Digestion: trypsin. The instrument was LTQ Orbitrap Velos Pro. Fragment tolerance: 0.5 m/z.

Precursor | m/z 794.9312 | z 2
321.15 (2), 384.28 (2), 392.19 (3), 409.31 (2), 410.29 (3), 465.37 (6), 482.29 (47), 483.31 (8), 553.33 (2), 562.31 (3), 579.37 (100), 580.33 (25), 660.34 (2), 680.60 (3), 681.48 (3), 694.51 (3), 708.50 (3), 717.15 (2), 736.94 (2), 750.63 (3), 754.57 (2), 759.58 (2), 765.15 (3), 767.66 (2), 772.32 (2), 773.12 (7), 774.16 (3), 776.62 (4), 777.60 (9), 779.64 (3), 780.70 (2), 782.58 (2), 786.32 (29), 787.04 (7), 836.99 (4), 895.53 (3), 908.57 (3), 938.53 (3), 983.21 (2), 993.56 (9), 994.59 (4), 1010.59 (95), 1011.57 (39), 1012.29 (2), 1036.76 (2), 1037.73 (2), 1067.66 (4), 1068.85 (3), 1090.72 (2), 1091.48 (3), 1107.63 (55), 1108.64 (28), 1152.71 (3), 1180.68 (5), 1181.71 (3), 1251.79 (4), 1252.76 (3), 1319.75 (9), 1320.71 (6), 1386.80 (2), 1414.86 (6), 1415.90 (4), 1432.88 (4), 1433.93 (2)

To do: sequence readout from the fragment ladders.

The precursor ion at m/z 794.9312 carries charge 2+, so its neutral mass is 1587.848 Da.

y ladder from the C-terminus, baseline water + proton = 19.018:
y? 409.31: +390.29 = an unread stretch
y? 579.37: +170.06 = possibly A + V, or G + L/I (order not shown)
y? 694.51: +115.14 = D
y? 908.57: +214.06 = possibly D + V, or L/I + T (order not shown)
y? 1036.76: +128.19 = K/Q
y? 1107.63: +70.87 = A
y? 1319.75: +212.12 = possibly D + P, or L/I + V (order not shown)
y? 1432.88: +113.13 = L/I
Spacing between the final y ion and MH+: 155.98 = R

Beginning at a proton (1.007), read the b ions from the N-terminus:
b? 482.29: +481.28 = an unread stretch
b? 553.33: +71.04 = A
b? 681.48: +128.15 = K/Q
b? 782.58: +101.10 = T
b? 895.53: +112.95 = L/I
b? 1010.59: +115.06 = D
b? 1067.66: +57.07 = G
b? 1180.68: +113.02 = L/I
b? 1251.79: +71.11 = A
Spacing between the final b ion and MH+ minus water: 319.05 = possibly R + Y (order not shown)

Putting the steps together: RL[gap 212.12]A(K/Q)TLDGLA[gap 319.05]. This is not a full sequence. Read L as L or I.

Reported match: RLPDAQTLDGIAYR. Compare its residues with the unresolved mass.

Gap 212.12 -> PD (212.080)
Gap 319.05 -> YR (319.164)
Calculated mass 1587.837 Da; observed 1587.848 Da.

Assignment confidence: 0.99
Peaks accounted for:
y(3)	409.31
b(4)-NH3	465.37
b(4)	482.29
b(4) 13C	483.31
b(5)	553.33
y(5)-NH3	562.31
y(5)	579.37
y(5) 13C	580.33
b(6)	681.48
y(6)	694.51
b(7)	782.58
precursor-H2O 2+	786.32
b(8)	895.53
y(8)	908.57
b(9)-NH3	993.56
b(9)-NH3 13C	994.59
b(9)	1010.59
b(9) 13C	1011.57
y(9)	1036.76
b(10)	1067.66
b(10) 13C	1068.85
y(10)-NH3	1090.72
y(10)	1107.63
y(10) 13C	1108.64
a(11)	1152.71
b(11)	1180.68
b(11) 13C	1181.71
b(12)	1251.79
b(12) 13C	1252.76
y(12)	1319.75
y(12) 13C	1320.71
a(13)	1386.80
y(13)	1432.88
y(13) 13C	1433.93